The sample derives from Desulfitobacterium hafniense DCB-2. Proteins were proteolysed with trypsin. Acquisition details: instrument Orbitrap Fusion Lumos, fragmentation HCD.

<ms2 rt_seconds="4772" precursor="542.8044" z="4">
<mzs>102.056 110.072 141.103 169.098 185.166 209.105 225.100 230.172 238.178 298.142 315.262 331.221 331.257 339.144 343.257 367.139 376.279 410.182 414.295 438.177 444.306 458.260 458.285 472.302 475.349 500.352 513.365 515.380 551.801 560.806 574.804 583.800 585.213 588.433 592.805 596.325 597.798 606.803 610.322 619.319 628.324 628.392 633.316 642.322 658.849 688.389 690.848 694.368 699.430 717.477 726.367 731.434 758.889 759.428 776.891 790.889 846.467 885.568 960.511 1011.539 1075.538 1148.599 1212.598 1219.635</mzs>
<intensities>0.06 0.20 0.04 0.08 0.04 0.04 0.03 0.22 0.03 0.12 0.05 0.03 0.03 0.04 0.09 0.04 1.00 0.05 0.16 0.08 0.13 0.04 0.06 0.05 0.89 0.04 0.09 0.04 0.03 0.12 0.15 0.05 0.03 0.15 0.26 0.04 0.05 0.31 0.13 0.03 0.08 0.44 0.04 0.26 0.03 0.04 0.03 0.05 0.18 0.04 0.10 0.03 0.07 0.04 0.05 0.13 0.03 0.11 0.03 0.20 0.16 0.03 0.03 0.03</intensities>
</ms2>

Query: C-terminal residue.
Lysine, symbol K.

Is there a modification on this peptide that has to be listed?
Yes, list a TMT 6/10/11-plex tag on the N-terminus, oxidation on M6 and a TMT 6/10/11-plex tag on K17.

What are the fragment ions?
E immonium: 102.056
H immonium: 110.072
AP-CO internal: 141.103
AP internal: 169.098
HA internal: 209.105
tag ion: 230.172
y2++: 238.178
PAE internal: 298.142
a1: 315.262
b1: 343.257
GGDH internal: 367.139
y1: 376.279
b2: 414.295
y2: 475.349
b3: 513.365
y3: 588.433
b10-H2O++: 597.798
b10++: 606.803
b4: 628.392
b11-H2O++: 633.316
b11++: 642.322
b12++: 690.848
b5: 699.430
y4: 717.477
b13++: 726.367
b14++: 790.889
b6: 846.467
y6: 885.568
b8: 960.511
b9-CH4SO: 1011.539
b9: 1075.538
b10-CH4SO: 1148.599
b10: 1212.598
b11-CH4SO: 1219.635

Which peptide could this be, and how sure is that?
[TMT6plex]-IAVDAM[Oxidation]GGDHAPAEIVK[TMT6plex]
Confidence: 99%
Could also be: none close

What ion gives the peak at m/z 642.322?
m/z 642.322 is identified as b11++, representing the first 11 residues (IAVDAMGGDHA), charge 2+.

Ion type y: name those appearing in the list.
y1, y2, y3, y4 and y6.